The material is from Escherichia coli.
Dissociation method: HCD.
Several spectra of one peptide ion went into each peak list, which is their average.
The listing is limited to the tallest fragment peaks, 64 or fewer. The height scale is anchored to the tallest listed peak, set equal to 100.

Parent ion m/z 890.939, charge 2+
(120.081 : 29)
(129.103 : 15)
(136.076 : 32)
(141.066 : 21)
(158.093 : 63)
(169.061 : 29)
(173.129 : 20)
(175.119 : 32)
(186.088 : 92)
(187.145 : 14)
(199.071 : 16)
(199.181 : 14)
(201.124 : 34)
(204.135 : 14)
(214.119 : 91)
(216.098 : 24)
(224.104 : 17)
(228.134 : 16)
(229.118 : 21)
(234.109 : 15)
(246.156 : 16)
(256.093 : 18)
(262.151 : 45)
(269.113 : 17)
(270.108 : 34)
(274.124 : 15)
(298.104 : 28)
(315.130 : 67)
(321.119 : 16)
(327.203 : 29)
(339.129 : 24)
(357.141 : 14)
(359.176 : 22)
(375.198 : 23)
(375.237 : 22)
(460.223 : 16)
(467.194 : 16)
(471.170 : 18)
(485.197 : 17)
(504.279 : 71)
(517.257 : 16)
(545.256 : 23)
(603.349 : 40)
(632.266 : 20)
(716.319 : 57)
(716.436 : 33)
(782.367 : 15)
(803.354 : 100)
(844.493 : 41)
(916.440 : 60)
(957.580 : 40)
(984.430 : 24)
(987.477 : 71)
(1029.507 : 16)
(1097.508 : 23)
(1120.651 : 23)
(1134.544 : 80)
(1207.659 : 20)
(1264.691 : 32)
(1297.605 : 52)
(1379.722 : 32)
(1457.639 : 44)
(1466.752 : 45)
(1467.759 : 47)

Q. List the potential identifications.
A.
- NAESN[+0.9840]GSYLQLVEISR	99%

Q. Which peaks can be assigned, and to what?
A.
186.09	b2
504.28	y4
315.13	b3
158.09	a2
1467.76	y13+i
262.15	y2
1466.75	y13
844.49	y7
603.35	y5
957.58	y8
716.44	y6
136.08	Y immonium
1379.72	y12
175.12	y1
1264.69	y11
169.06	b2-NH3
298.10	b3-NH3
1120.65	y9
375.24	y3
1207.66	y10

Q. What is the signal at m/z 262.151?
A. m/z: 262.151 | Ion: y2 | Description: the last 2 residues (SR), charge 1+

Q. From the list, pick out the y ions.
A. y1, y2, y3, y4, y5, y6, y7, y8, y9, y10, y11, y12 and y13.

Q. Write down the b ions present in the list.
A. b2 and b3.